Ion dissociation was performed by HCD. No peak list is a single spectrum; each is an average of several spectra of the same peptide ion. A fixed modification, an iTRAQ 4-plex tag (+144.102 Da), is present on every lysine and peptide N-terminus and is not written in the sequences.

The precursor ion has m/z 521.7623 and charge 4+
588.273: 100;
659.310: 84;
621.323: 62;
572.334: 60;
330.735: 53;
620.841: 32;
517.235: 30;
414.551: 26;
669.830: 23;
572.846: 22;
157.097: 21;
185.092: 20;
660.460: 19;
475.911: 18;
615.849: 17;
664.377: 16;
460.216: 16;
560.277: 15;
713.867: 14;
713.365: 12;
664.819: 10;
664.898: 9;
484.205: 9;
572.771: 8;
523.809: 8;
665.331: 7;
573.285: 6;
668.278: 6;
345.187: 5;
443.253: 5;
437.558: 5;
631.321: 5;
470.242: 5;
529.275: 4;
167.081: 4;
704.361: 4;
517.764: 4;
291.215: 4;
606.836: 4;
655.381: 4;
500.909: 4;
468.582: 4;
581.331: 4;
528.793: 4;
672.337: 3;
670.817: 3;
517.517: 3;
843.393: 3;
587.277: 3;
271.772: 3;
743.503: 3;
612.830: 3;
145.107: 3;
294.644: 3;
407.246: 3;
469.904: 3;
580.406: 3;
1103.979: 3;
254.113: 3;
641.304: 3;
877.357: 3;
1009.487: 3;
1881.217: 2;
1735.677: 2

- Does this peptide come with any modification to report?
  Yes, this peptide has phosphorylation on T13.

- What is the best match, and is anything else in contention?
  AEDGAAPSPSSET(+79.97)PKK (prob. 85%); AEDGAAPSPSS(+79.97)ETPKK (prob. 10%)

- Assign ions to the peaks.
  - 145.107: intact tag
- 157.097: internal PS-CO
- 167.081: internal PS-H2O
- 185.092: internal PS
- 291.215: y1
- 330.735: y3 2+
- 345.187: b2
- 414.551: y8 3+
- 460.216: b3
- 475.911: y10 3+
- 517.235: b4
- 523.809: y7-H3PO4 2+
- 529.275: y6 2+
- 560.277: a5
- 572.334: y8-H3PO4 2+
- 588.273: b5
- 615.849: y9-H3PO4 2+
- 621.323: y8 2+
- 631.321: a6
- 641.304: b6-H2O
- 659.310: b6
- 660.460: y3
- 664.377: y10-H3PO4 2+
- 704.361: y10-H2O 2+
- 713.365: y10 2+
- 713.867: y10 2+ M+1
- 743.503: y4-H3PO4
- 843.393: b8

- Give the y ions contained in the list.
  y1, y3, y6, y8 and y10.